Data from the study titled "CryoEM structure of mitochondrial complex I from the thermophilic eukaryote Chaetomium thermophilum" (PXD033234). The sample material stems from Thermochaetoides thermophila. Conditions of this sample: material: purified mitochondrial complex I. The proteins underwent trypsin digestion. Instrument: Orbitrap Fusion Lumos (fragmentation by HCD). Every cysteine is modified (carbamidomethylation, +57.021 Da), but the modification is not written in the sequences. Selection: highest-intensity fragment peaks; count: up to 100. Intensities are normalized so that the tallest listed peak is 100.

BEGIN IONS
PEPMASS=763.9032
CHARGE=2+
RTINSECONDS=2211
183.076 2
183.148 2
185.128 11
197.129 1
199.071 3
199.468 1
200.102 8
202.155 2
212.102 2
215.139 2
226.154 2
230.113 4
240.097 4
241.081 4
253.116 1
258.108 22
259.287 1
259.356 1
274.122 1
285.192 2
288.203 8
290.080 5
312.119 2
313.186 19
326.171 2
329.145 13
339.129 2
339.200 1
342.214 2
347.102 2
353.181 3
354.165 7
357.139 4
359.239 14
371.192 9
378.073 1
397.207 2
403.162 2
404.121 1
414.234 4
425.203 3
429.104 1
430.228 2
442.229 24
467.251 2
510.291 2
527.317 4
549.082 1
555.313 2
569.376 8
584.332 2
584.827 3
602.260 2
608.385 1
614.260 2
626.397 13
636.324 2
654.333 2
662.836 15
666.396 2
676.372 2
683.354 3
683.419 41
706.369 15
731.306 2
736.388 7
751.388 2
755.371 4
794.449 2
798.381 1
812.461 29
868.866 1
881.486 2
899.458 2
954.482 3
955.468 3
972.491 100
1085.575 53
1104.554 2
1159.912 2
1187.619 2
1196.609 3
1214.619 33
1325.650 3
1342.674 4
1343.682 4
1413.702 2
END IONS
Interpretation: LAQEICEGGPIAIR [0.99]
Modified residues: only the fixed ones; Elemental formula: C65H111N19O21S; Calculated monoisotopic mass: 1525.7923 Da; Mass error: -0.3 ppm; Backbone bonds with an ion: 11 of 13; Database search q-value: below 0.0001; Source protein: Uncharacterized protein (CTHT_0018780, G0S2X0); Protein's organism: Chaetomium thermophilum
Annotated peaks: y9 at 972.491; y10 at 1085.575; y7 at 683.419; y11 at 1214.619; y8 at 812.461; b4 at 442.229; internal QE at 258.108; b3 at 313.186; y12-H2O++ at 662.836; y3 at 359.239; internal AQE at 329.145; y6 at 626.397; b2 at 185.128; internal QEI at 371.192; y2 at 288.203; y5 at 569.376; internal AQ at 200.102; internal CE at 290.080; y12 isotope at 1343.682; a4 at 414.234; y12 at 1342.674; internal QE-H2O at 240.097; a5 at 527.317; internal QE-CO at 230.113; y9-NH3 at 955.468; internal QEI-H2O at 353.181; y12-NH3 at 1325.650; b4-NH3 at 425.203; y11-H2O at 1196.609; y9-H2O at 954.482; b5 at 555.313; internal EIC at 403.162; y8-H2O at 794.449; y7++ at 342.214; internal CEG at 347.102; internal GGP at 212.102; y13 at 1413.702; a3 at 285.192; y7-NH3 at 666.396; internal CEGG at 404.121; internal IC at 274.122; internal GPIA at 339.200